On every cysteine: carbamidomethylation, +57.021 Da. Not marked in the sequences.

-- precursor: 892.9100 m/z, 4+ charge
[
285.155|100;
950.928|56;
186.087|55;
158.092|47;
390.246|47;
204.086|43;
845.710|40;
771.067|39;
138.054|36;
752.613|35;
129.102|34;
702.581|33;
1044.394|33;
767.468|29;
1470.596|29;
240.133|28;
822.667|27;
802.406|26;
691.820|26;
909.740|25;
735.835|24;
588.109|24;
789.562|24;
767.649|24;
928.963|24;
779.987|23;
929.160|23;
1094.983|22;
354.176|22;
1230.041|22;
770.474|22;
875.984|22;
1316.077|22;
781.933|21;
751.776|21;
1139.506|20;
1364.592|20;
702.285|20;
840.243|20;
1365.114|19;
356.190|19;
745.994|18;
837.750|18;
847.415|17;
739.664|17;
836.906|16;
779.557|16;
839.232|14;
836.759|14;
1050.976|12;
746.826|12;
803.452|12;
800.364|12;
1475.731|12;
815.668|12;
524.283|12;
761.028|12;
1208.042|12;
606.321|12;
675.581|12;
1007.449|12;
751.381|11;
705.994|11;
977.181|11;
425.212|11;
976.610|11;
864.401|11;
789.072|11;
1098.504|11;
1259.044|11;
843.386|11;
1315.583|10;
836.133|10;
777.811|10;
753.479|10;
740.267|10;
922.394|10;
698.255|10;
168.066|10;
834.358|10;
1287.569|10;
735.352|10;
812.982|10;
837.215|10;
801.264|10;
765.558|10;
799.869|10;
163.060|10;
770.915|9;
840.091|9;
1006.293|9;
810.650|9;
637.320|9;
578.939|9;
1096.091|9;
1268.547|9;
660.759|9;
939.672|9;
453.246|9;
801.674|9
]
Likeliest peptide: NAVASVQN[Deamidated]GPGGGPSSSSIGSASKSDESSTEETDKSR, probability 0.85 / NAVASVQ[Deamidated]NGPGGGPSSSSIGSASKSDESSTEETDKSR, probability 0.10
Modified residues: deamidation on N8
Elemental formula: C140H230N44O65
Theoretical neutral mass: 3567.6045 Da
From protein: THO complex subunit 2 (THOC2, Q8NI27)
Organism: Homo sapiens
Labelled peaks, assuming the first: y3 (390.246); y5 (606.321); y6 (735.352); y7 (864.401); y10 (1139.506); y11 (1268.547); y13 (1470.596); y14++ (799.869); y15++ (843.386); y17++ (922.394); y18++ (950.928); y19++ (1007.449); y20++ (1050.976); y24++ (1230.041); y27++ (1315.583); y28+++ (909.740); b2 (186.087); b3 (285.155); b4 (356.190); b28++ (1259.044); y15-H2O++ (834.358); b5-H2O (425.212); b6-H2O (524.283); b16-NH3 (1364.592); a2 (158.092); y14++ isotope (800.364); y27++ isotope (1316.077)

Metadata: The sample is from Homo sapiens. Sample conditions: material: peripheral blood mononuclear cells; treatment: untreated control; extract: nuclear proteins; method: Q Exactive LC-MS/MS. For digestion, trypsin was used. The fragmentation method was HCD.